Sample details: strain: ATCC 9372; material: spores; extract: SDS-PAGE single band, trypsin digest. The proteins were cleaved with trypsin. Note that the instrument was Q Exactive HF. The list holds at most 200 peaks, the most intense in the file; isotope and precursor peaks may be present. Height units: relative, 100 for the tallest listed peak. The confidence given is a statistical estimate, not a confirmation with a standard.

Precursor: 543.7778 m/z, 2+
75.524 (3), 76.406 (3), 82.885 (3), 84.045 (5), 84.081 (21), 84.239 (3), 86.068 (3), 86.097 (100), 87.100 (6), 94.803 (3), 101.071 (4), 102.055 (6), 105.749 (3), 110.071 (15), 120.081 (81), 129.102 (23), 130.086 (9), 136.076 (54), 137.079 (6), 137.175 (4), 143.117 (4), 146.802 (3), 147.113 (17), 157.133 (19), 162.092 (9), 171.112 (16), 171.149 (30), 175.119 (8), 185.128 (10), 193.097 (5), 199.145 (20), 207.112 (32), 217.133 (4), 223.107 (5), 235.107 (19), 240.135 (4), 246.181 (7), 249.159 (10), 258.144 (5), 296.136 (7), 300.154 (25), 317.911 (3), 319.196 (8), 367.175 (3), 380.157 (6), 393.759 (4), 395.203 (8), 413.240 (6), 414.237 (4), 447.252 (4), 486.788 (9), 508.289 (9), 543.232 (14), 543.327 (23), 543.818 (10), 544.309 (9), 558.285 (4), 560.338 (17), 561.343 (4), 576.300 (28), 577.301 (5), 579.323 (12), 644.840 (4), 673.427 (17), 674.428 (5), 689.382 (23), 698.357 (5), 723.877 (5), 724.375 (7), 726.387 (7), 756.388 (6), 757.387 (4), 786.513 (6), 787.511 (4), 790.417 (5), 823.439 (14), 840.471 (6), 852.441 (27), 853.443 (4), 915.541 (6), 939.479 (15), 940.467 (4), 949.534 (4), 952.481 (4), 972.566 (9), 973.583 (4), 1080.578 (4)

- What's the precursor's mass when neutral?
  The value is 1085.541 Da, the product of (m/z − 1.00728) and 2.

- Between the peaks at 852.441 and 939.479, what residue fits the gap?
  Subtraction gives 87.038, which matches the residue mass of serine (S) (87.032).

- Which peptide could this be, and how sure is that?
  FSYIEQTAK, 99%

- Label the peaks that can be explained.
  84.045 -> Imm-E-H2O; 84.081 -> Imm-K-NH3; 86.097 -> Imm-L/I; 87.100 -> Imm-L/I 13C; 101.071 -> Imm-Q; 102.055 -> Imm-E; 120.081 -> Imm-F; 129.102 -> y1-H2O; 130.086 -> y1-NH3; 136.076 -> Imm-Y; 137.079 -> Imm-Y 13C; 147.113 -> y1; 207.112 -> a2; 235.107 -> b2; 319.196 -> y3; 380.157 -> b3-H2O; 447.252 -> y4; 558.285 -> y5-H2O; 576.300 -> y5; 577.301 -> y5 13C; 689.382 -> y6; 852.441 -> y7; 853.443 -> y7 13C; 939.479 -> y8
Probably mixed in: LGELLGKEVK, charge 2, m/z 543.33; its peaks: 171.112 -> b2; 246.181 -> y2; 300.154 -> b3; 413.240 -> b4; 560.338 -> y5; 673.427 -> y6; 972.566 -> y9